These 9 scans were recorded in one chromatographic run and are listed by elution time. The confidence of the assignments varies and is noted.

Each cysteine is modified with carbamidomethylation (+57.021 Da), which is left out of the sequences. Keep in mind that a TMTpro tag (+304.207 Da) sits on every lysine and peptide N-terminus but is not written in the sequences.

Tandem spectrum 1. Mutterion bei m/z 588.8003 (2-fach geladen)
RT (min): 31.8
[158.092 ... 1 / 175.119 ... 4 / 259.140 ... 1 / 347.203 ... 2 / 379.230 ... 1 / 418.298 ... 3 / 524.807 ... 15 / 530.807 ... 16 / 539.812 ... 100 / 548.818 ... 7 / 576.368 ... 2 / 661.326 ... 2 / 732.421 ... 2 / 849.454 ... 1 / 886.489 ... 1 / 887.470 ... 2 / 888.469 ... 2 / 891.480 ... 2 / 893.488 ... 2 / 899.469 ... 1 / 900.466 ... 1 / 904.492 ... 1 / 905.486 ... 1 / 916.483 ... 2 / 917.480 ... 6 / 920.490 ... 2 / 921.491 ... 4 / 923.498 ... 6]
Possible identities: {"ISASS(+79.97)ATR": "50%", "ISAS(+79.97)SATR": "45%"}
Too few site-determining ions to place the modification firmly.
Source protein: Paxillin (PXN, P49023)
Labelled peaks under the best match:
y1-NH3: 158.092
y1: 175.119
y2-NH3: 259.140
y3: 347.203
b1: 418.298
prec-H3PO4 2+: 539.812
b3: 576.368
y7-H3PO4: 661.326
b5-H3PO4: 732.421
b7-H3PO4: 904.492

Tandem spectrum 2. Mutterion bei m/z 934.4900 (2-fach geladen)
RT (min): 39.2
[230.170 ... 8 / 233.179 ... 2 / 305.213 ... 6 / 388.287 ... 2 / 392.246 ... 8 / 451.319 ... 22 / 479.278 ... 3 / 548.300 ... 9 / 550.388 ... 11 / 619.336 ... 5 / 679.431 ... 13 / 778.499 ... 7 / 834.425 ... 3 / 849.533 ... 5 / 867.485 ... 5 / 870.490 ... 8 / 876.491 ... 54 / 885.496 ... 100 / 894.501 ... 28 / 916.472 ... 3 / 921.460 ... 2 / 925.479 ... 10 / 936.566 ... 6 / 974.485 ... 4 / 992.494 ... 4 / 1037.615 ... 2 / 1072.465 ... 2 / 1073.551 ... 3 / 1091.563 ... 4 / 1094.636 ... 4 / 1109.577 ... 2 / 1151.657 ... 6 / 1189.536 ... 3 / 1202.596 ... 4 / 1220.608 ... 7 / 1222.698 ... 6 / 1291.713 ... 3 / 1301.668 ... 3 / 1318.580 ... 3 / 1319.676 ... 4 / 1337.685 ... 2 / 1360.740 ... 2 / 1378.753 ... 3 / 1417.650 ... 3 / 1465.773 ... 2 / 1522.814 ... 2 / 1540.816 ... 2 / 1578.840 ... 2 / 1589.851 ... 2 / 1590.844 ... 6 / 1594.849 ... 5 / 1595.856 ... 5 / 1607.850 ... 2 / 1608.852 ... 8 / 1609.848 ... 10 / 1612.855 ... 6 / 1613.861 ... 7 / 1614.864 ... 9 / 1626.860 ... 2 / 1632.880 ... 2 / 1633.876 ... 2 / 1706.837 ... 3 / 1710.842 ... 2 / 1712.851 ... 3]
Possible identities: {"SSS(+79.97)AGGTSAVEVK": "98%"}
Modified residues: phosphorylation on S3; Monoisotopic mass: 1866.9585 Da; Mass error: +3.7 ppm; Source protein: DNA-binding protein RFX7 (RFX7, Q2KHR2)
Labelled peaks:
whole tag: 305.213
b1: 392.246
y1: 451.319
b2: 479.278
b3-H3PO4: 548.300
y2: 550.388
b4-H3PO4: 619.336
y3: 679.431
y4: 778.499
b7-H3PO4: 834.425
y5: 849.533
prec-H3PO4 2+: 885.496
b8-H3PO4: 921.460
prec-H2O 2+: 925.479
y6: 936.566
b9-H3PO4: 992.494
y7: 1037.615
b9-H2O: 1072.465
b10-H3PO4: 1091.563
y8: 1094.636
y9: 1151.657
b10: 1189.536
b11-H3PO4: 1220.608
y10: 1222.698
y11-H3PO4: 1291.713
b11: 1318.580
b12-H3PO4: 1319.676
y12-H3PO4: 1378.753
b12: 1417.650

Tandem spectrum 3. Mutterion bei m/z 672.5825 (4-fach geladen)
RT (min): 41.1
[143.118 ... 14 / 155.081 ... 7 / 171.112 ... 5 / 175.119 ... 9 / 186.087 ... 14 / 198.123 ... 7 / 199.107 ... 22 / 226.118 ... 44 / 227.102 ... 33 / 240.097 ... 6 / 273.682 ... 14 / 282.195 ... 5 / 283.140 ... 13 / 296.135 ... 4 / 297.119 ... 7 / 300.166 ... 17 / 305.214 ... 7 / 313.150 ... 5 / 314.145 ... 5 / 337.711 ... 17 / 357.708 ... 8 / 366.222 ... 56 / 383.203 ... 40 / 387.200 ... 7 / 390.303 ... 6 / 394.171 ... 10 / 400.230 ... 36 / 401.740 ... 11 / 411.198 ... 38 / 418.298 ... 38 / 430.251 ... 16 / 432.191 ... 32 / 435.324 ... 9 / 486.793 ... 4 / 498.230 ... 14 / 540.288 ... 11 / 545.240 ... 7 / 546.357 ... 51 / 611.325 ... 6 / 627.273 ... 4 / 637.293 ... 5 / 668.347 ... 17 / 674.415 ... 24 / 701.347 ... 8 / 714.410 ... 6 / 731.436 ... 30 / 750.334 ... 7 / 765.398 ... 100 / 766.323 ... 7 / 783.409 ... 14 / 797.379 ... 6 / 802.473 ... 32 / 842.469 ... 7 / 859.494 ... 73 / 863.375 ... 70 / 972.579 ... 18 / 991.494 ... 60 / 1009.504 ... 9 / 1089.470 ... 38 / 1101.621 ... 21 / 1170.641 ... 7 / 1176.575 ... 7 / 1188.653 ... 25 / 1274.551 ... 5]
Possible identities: {"LQQGAGLESPQGQPEPGAAS(+79.97)PQR": "99%"}
Modified residues: phosphorylation on S20; Monoisotopic mass: 2686.3037 Da; Mass error: -1.0 ppm; Source protein: Coiled-coil domain-containing protein 86 (CCDC86, Q9H6F5)
Labelled peaks:
internal-GL-CO: 143.118
internal-PG: 155.081
internal-GL: 171.112
y1: 175.119
internal-QG: 186.087
internal-PQ-CO: 198.123
internal-PE-CO: 199.107
internal-PQ: 226.118
internal-PE: 227.102
internal-PQG: 283.140
whole tag: 305.214
internal-SPQ: 313.150
internal-QQG: 314.145
y3-NH3: 383.203
a1: 390.303
y3: 400.230
internal-PQGQ: 411.198
b1: 418.298
y8 2+: 432.191
y5-H3PO4: 540.288
y10 2+: 545.240
b2: 546.357
y6-H3PO4: 611.325
internal-PQGQPE: 637.293
y7-H3PO4: 668.347
b3: 674.415
y14-H3PO4 2+: 701.347
b4-NH3: 714.410
b4: 731.436
y14 2+: 750.334
y8-H3PO4: 765.398
y7: 766.323
b5: 802.473
b6-NH3: 842.469
b6: 859.494
y8: 863.375
b7: 972.579
y10-H3PO4: 991.494
y10: 1089.470
b8: 1101.621
b9-H2O: 1170.641
y12-H3PO4: 1176.575
b9: 1188.653
y12: 1274.551

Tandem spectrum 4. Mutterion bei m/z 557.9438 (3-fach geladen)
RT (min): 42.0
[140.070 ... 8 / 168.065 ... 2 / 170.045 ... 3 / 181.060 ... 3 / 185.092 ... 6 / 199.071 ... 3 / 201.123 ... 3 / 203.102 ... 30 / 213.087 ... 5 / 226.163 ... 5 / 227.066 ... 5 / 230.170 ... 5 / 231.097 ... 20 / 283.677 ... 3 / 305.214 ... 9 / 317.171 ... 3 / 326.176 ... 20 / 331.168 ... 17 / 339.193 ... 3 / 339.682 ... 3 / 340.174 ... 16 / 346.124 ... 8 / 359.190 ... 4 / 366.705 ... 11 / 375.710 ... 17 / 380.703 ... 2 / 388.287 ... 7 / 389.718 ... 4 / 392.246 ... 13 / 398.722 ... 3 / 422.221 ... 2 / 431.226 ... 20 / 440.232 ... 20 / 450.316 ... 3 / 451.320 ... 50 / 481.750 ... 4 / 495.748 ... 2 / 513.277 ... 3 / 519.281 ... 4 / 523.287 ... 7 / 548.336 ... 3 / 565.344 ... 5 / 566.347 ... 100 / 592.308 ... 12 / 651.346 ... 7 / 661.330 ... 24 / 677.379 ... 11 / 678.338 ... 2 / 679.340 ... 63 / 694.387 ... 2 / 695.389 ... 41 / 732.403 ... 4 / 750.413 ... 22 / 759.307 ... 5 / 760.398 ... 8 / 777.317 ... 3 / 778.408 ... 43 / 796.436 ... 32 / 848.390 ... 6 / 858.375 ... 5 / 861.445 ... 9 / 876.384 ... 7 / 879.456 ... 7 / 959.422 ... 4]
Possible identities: {"SMS(+79.97)SVTEDK": "90%", "SMSS(+79.97)VTEDK": "10%"}
Too few site-determining ions to place the modification firmly.
Modified residues: phosphorylation on S3; Monoisotopic mass: 1670.8083 Da; Mass error: +0.7 ppm; Source protein: Krev interaction trapped protein 1 (KRIT1, O00522)
Labelled peaks under the best match:
internal-VT: 201.123
internal-TE-CO: 203.102
internal-TE-H2O: 213.087
y1 2+: 226.163
internal-TE: 231.097
y2 2+: 283.677
whole tag: 305.214
y3-H2O 2+: 339.193
y3-NH3 2+: 339.682
internal-TED: 346.124
y4-H2O 2+: 389.718
b1: 392.246
y4 2+: 398.722
y1: 451.320
b2: 523.287
y2-H2O: 548.336
y2: 566.347
b3-H3PO4: 592.308
y3-H2O: 677.379
b4-H3PO4: 679.340
y3: 695.389
b4-H2O: 759.307
b4: 777.317
b5-H3PO4: 778.408
y4: 796.436
a5: 848.390
b5-H2O: 858.375
b5: 876.384
b6-H3PO4: 879.456
b6-H2O: 959.422

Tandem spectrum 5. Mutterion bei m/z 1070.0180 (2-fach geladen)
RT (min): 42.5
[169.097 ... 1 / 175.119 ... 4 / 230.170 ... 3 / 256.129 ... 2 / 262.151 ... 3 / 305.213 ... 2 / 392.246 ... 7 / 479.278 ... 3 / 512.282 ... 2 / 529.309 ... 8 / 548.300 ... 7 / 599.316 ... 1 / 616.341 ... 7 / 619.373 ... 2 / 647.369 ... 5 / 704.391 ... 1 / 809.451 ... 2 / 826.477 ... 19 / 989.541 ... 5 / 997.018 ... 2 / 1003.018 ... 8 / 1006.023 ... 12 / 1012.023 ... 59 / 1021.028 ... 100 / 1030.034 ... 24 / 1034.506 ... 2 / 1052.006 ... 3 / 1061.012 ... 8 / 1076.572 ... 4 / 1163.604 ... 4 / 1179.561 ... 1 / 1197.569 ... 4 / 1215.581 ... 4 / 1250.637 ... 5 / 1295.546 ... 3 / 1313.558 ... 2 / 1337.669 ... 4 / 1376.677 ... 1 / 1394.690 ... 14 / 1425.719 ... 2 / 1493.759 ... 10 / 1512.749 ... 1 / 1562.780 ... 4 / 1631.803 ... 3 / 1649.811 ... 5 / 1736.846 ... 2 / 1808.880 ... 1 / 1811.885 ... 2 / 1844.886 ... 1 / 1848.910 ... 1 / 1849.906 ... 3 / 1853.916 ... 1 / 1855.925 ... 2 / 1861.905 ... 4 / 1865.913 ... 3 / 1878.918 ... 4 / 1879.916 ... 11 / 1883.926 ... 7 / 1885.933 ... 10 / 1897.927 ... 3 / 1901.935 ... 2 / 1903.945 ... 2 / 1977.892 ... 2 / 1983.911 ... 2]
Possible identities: {"SSS(+79.97)VGSSSSYPISPAVSR": "98%"}
Modified residues: phosphorylation on S3; Monoisotopic mass: 2138.0217 Da; Mass error: -0.1 ppm; Source protein: Plectin (PLEC, Q15149)
Labelled peaks:
internal-PA: 169.097
y1: 175.119
internal-SPA: 256.129
y2: 262.151
whole tag: 305.213
b1: 392.246
b2: 479.278
y5-NH3: 512.282
y5: 529.309
b3-H3PO4: 548.300
y6-NH3: 599.316
y6: 616.341
b4-H3PO4: 647.369
b5-H3PO4: 704.391
y8-NH3: 809.451
y8: 826.477
y9: 989.541
prec-H3PO4 2+: 1021.028
prec-H2O 2+: 1061.012
y10: 1076.572
y11: 1163.604
b10-H3PO4: 1215.581
y12: 1250.637
b10-H2O: 1295.546
b10: 1313.558
y13: 1337.669
y14-H2O: 1376.677
y14: 1394.690
b12-H3PO4: 1425.719
y15: 1493.759
b13-H3PO4: 1512.749
y16-H3PO4: 1562.780
y17-H3PO4: 1649.811

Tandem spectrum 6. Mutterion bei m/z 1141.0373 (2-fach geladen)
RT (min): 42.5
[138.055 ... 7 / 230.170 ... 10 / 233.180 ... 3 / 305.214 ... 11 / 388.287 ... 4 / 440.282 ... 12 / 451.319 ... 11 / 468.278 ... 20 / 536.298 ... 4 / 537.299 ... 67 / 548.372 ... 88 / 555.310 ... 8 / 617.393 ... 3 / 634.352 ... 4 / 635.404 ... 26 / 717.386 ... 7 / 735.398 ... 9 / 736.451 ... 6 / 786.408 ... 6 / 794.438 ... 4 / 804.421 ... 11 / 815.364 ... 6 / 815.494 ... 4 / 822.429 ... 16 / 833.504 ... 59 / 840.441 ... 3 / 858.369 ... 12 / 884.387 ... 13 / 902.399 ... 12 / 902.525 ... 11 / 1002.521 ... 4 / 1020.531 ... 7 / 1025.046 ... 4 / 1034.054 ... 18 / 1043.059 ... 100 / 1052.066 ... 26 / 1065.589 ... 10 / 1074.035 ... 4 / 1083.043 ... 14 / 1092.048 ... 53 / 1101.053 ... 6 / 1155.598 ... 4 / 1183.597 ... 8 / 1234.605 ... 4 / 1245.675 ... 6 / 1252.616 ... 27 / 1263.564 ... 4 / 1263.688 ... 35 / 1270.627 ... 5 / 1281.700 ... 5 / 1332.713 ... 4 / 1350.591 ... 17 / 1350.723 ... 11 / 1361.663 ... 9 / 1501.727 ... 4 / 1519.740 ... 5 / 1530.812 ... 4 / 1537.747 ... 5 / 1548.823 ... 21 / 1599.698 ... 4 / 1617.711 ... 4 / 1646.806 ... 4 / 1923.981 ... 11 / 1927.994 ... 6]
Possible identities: {"YS(+79.97)PTSPTYS(+79.97)PTSPK": "99%"}
Modified residues: phosphorylation on S2 and phosphorylation on S9; Monoisotopic mass: 2280.0613 Da; Mass error: -0.6 ppm; Source protein: DNA-directed RNA polymerase II subunit RPB1 (POLR2A, P24928)
Labelled peaks:
whole tag: 305.214
a1: 440.282
y1: 451.319
b1: 468.278
b2-H3PO4: 537.299
y2: 548.372
y3-H2O: 617.393
b3-H3PO4: 634.352
y3: 635.404
b4-H3PO4: 735.398
y4: 736.451
b4-H2O: 815.364
y5-H2O: 815.494
b5-H3PO4: 822.429
y5: 833.504
b5-H2O: 902.399
y6-H3PO4: 902.525
b7-H3PO4: 1020.531
y7-H3PO4: 1065.589
prec-H3PO4 2+: 1092.048
b8-H3PO4: 1183.597
b8-H2O: 1263.564
y9-H3PO4: 1263.688
b9-H3PO4: 1350.591
y10-H3PO4: 1350.723
y9: 1361.663
y12-H3PO4: 1548.823
y12: 1646.806

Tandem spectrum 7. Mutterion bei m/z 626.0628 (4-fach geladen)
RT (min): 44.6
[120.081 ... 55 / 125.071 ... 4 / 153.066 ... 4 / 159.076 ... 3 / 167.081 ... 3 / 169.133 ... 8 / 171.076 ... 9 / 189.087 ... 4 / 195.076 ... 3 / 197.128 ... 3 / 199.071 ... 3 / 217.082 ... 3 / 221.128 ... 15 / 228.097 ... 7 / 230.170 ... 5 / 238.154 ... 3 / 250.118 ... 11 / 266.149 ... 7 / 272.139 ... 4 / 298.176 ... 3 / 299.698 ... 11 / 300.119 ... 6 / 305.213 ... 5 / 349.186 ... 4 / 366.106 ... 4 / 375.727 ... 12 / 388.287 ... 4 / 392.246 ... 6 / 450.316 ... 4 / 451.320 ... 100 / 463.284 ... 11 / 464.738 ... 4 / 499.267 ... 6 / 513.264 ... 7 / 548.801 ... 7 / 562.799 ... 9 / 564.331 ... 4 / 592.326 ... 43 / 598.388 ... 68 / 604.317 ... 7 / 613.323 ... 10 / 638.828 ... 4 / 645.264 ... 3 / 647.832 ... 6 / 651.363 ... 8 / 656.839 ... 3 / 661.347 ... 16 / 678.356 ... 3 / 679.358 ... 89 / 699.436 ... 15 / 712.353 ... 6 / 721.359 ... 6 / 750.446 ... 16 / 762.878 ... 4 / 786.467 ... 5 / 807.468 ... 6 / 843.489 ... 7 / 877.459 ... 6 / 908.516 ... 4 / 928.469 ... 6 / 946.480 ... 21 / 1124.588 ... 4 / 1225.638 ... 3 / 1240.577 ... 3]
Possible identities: {"SAESPTS(+79.97)PVTSETGSTFK": "85%", "SAESPTSPVTS(+79.97)ETGSTFK": "5%"}
Too few site-determining ions to place the modification firmly.
Modified residues: phosphorylation on S7; Monoisotopic mass: 2500.2231 Da; Mass error: -0.4 ppm; Source protein: A-kinase anchor protein 12 (AKAP12, Q02952)
Labelled peaks under the best match:
imm(F): 120.081
internal-TG: 159.076
internal-PV-CO: 169.133
internal-TS-H2O: 171.076
internal-TS: 189.087
internal-PV: 197.128
internal-ES-H2O: 199.071
internal-ES: 217.082
internal-PVT: 298.176
y2 2+: 299.698
whole tag: 305.213
internal-PTS(+79.97): 366.106
b1: 392.246
y1: 451.320
b2: 463.284
a3: 564.331
b3: 592.326
y2: 598.388
a4: 651.363
b4-H2O: 661.347
b4: 679.358
y3: 699.436
y4: 786.467
y5: 843.489
b6: 877.459
b7-H3PO4: 946.480
b9: 1240.577

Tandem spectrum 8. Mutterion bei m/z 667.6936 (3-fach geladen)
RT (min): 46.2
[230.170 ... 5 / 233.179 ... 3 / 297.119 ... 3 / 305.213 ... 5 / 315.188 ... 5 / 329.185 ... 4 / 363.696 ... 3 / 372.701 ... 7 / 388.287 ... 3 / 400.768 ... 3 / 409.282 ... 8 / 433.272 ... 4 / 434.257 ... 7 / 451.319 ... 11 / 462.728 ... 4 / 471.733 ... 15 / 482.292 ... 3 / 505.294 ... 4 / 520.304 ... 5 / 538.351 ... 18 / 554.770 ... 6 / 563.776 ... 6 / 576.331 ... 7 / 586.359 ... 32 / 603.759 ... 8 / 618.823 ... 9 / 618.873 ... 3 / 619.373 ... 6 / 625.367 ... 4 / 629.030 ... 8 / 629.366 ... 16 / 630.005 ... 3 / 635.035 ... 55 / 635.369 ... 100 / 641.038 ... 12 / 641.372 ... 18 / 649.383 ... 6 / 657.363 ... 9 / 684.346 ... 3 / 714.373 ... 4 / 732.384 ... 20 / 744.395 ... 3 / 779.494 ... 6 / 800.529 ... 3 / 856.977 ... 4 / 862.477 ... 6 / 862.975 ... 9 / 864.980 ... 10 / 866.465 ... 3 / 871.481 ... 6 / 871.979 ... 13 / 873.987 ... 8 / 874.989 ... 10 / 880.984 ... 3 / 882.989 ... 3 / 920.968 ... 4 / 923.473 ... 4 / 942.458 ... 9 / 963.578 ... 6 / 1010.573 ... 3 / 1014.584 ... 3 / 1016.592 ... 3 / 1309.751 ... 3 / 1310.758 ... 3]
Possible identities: {"EAASS(+79.97)PAGEPLRK": "80%", "EAAS(+79.97)SPAGEPLRK": "20%"}
Too few site-determining ions to place the modification firmly.
Source protein: NAD-dependent protein deacetylase sirtuin-1 (SIRT1, Q96EB6)
Labelled peaks under the best match:
whole tag: 305.213
y4-NH3 2+: 400.768
y4 2+: 409.282
b1: 434.257
y1: 451.319
b2: 505.294
b3: 576.331
y8 2+: 586.359
prec-H3PO4 3+: 635.035
prec-H3PO4 3+ isotope: 635.369
b5-H3PO4: 732.384
y4-NH3: 800.529

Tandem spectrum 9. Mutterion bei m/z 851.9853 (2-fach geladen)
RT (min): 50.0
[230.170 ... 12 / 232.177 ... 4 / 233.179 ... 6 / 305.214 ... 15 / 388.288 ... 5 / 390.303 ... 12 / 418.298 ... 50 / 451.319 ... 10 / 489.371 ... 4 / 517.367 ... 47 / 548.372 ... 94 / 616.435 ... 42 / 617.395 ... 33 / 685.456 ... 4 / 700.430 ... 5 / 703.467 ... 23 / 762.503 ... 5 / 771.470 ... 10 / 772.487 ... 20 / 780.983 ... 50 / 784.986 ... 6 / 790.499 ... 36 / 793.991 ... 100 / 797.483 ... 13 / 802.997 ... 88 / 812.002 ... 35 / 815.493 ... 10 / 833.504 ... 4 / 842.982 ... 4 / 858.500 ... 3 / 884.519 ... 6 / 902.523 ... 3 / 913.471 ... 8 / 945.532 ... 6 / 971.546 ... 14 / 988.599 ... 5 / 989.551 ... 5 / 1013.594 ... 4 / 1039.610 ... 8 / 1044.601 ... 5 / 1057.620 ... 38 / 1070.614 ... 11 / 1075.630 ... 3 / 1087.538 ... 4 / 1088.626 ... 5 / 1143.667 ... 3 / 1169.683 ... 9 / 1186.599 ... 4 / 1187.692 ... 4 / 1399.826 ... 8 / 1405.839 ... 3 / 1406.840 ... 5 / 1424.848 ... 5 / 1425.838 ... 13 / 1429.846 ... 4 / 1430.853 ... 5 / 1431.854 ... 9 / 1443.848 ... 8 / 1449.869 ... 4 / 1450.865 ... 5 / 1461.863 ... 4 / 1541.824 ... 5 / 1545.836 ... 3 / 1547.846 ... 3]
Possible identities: {"LVVSSPTS(+79.97)PK": "99%"}
Modified residues: phosphorylation on S8; Monoisotopic mass: 1701.9563 Da; Mass error: -0.2 ppm; Source protein: Pleckstrin homology domain-containing family M member 1 (PLEKHM1, Q9Y4G2)
Labelled peaks:
whole tag: 305.214
a1: 390.303
b1: 418.298
y1: 451.319
a2: 489.371
b2: 517.367
y2: 548.372
b3: 616.435
y3-H3PO4: 617.395
b4-H2O: 685.456
b4: 703.467
a5: 762.503
b5-H2O: 772.487
b5: 790.499
prec-H3PO4 2+: 802.997
y5-H3PO4: 815.493
prec-H2O 2+: 842.982
y6-H3PO4: 902.523
y5: 913.471
b7: 988.599
y7-H3PO4: 989.551
b8-H3PO4: 1057.620
y7: 1087.538
y8-H3PO4: 1088.626
y8: 1186.599
y9-H3PO4: 1187.692

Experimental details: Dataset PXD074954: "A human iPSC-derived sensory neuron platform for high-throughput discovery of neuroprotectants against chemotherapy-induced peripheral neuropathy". Biological source: Homo sapiens. Experimental condition: run type: fraction series; extract: Fe-NTA phosphopeptide enrichment; fraction: 4. Proteolytic enzyme: trypsin. Mass spectrometer Orbitrap Ascend, fragmentation HCD.